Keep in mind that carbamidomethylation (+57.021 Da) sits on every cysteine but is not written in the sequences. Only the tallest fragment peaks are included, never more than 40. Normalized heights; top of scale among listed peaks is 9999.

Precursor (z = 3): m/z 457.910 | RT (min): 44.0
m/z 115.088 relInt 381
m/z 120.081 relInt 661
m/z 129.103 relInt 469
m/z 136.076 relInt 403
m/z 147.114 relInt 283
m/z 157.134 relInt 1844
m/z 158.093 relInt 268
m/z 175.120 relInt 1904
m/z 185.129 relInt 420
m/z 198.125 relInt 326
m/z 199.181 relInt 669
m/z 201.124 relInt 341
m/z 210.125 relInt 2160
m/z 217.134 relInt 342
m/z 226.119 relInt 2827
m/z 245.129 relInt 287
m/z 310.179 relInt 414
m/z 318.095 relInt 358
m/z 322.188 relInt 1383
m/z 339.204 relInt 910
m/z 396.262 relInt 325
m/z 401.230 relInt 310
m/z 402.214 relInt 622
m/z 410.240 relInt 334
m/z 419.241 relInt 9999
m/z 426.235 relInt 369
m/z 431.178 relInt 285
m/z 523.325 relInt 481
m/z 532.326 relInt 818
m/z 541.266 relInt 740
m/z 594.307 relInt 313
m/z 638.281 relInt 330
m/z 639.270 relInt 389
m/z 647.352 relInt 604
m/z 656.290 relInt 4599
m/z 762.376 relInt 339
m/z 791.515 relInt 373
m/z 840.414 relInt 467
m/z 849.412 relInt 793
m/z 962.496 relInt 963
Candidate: ALPQLSDDIPFR [good, 90%]
Theoretical neutral mass: 1370.7194 Da
Protein match: Endoplasmic reticulum lectin 1 (ERLEC1, Q96DZ1)
Taxon: Homo sapiens
Residues whose order the peaks leave open: A1-L2, P3-Q4
What each peak is:
ion	m/z
imm. F	120.08
a2	157.13
y1-NH3	158.09
y1	175.12
b2	185.13
int. PQ-CO	198.13
int. LS	201.12
y3 2+	210.13
int. PF-CO	217.13
int. PQ	226.12
int. PF	245.13
int. SDD	318.10
y2	322.19
int. LPQ	339.20
y3-H2O	401.23
y3-NH3	402.21
b4	410.24
y3	419.24
int. PQLS	426.24
int. LSDD	431.18
b5	523.33
y4	532.33
int. PQLSD	541.27
y10 2+	594.31
y5	647.35
int. PQLSDD	656.29
y6	762.38
b8	840.41
y7	849.41
y8	962.50

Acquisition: The sample was taken from Homo sapiens. Proteolytic enzyme: trypsin. Peptide fragmentation: HCD.